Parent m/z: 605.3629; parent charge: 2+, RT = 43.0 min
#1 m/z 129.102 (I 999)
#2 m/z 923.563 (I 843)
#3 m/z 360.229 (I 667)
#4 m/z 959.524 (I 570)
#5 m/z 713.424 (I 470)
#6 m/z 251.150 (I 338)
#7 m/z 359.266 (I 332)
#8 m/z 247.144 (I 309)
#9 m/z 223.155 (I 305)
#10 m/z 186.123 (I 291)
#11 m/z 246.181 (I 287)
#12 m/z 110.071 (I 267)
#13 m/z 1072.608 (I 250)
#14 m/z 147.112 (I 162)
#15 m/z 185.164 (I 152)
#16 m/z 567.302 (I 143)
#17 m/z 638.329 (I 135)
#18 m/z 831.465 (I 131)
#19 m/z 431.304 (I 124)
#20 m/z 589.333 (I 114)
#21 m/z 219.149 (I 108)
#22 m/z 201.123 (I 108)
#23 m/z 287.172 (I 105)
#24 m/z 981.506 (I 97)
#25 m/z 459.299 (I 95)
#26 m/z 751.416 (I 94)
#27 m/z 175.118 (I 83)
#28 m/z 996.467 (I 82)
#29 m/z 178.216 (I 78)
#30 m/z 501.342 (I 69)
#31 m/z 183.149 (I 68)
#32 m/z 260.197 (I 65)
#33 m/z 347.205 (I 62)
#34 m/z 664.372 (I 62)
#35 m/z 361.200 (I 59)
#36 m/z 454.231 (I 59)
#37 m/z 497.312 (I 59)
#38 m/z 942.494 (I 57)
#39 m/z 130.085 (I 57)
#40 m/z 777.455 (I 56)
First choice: TGKPIPDQLLK (near certain, 99%)
Modifications: none
Molecular formula: C55H96N14O16
Calculated mass: 1208.7129 Da
Precursor error: -1.3 ppm
Cleavages seen: 5 of 10
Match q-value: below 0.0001
Protein match: 3-hydroxyanthranilate 3,4-dioxygenase (HAAO, P46952)
Peak identities:
129.102	y1-H2O
130.085	y1-NH3
147.112	y1
260.197	y2
287.172	b3
454.231	int. IPDQ
497.312	b5
501.342	y4
664.372	int. PIPDQL
713.424	y6
923.563	y8

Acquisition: In terms of species, the sample is from Homo sapiens. The sample: material: retinal pigment epithelium, organelle-enriched fraction; clinical group: early AMD (Minnesota Grading System stage 2). The protein sample was treated with trypsin for digestion. Source instrument: Orbitrap Fusion Lumos.